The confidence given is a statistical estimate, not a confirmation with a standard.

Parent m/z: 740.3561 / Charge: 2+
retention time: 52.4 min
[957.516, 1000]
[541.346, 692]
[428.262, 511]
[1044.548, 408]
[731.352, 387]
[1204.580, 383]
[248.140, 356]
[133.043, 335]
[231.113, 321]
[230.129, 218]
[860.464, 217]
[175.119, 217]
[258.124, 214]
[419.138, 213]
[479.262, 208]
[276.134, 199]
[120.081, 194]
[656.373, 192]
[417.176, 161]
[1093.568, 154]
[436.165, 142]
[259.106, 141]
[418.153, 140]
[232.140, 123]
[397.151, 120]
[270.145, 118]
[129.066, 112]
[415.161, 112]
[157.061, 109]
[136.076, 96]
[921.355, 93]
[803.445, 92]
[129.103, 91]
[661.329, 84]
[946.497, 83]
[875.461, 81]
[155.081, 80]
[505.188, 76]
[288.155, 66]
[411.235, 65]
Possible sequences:
1. QFC[Carbamidomethyl]SPGFDLPVGR (confident)
Mods: carbamidomethylation on C3; Monoisotopic mass: 1478.6976 Da; Error: +0.0 ppm; Matched intensity: 79%; Backbone bonds with an ion: 10 of 12; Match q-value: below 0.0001; Protein match: Polysaccharide biosynthesis protein with aminopeptidase-like domain (FRAAL6242, Q0RCG0); Residues whose order the peaks leave open: Q1-F2, P10-V11
Ion assignments: y1 175.119, y2 232.140, y4 428.262, y5 541.346, y6 656.373, y7 803.445, y8 860.464, y9 957.516, y9^2 479.262, y10 1044.548, y11 1204.580, b2 276.134, b3 436.165, y4-17 411.235, b2-18 258.124, b2-17 259.106, b3-18 418.153, b3-17 419.138, b4-18 505.188, b8-18 921.355, a2 248.140, prec-18^2 731.352, internal PG 155.081, internal PGFD 417.176, immonium F 120.081, immonium C(cam) 133.043
Likely co-fragmented peptide: SSLVFATIAAESQR [z=2] - b3 288.155, y6 661.329, y8 875.461, y9 946.497, y10 1093.568

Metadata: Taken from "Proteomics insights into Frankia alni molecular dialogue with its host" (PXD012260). Taxonomy: Frankia alni ACN14a. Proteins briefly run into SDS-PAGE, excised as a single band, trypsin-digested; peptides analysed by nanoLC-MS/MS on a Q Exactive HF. Digested with trypsin.